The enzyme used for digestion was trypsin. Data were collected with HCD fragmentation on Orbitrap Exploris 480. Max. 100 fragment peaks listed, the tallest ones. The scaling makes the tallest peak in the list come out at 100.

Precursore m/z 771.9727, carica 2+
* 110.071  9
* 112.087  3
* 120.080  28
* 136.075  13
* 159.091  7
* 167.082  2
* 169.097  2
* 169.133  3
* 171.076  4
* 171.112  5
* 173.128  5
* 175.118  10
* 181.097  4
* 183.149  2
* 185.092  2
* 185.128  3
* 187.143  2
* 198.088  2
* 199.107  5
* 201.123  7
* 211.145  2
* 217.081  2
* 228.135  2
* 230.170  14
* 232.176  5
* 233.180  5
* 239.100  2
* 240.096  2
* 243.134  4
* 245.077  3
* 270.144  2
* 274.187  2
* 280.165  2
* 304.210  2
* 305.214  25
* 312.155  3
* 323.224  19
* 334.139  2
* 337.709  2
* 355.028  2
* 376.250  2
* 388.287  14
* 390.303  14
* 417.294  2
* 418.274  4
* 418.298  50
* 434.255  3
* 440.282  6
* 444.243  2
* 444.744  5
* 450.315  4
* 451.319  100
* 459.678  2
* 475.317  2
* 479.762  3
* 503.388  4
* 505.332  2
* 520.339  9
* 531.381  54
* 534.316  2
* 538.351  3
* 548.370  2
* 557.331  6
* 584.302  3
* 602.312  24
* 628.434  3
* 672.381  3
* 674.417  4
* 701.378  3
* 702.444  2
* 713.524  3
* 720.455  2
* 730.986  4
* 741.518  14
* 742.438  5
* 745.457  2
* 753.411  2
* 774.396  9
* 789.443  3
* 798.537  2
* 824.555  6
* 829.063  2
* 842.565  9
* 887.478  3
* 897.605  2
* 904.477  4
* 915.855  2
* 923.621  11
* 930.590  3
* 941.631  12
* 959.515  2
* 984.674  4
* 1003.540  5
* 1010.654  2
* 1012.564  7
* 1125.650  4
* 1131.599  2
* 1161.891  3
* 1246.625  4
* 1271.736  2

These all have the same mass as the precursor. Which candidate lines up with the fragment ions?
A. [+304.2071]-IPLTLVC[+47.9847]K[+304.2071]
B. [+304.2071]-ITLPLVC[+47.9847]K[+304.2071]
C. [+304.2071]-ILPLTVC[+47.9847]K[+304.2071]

C

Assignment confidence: 90%
Assignments: 173.128: int(TV-CO), 183.149: int(LP-CO), 201.123: int(TV), 211.145: int(LP), 305.214: intact tag, 390.303: a1, 418.298: b1, 451.319: y1, 503.388: a2, 531.381: b2, 584.302: y2-H2O, 602.312: y2, 628.434: b3, 701.378: y3, 713.524: a4, 741.518: b4, 824.555: b5-H2O, 842.565: b5, 923.621: b6-H2O, 941.631: b6, 1012.564: y6, 1125.650: y7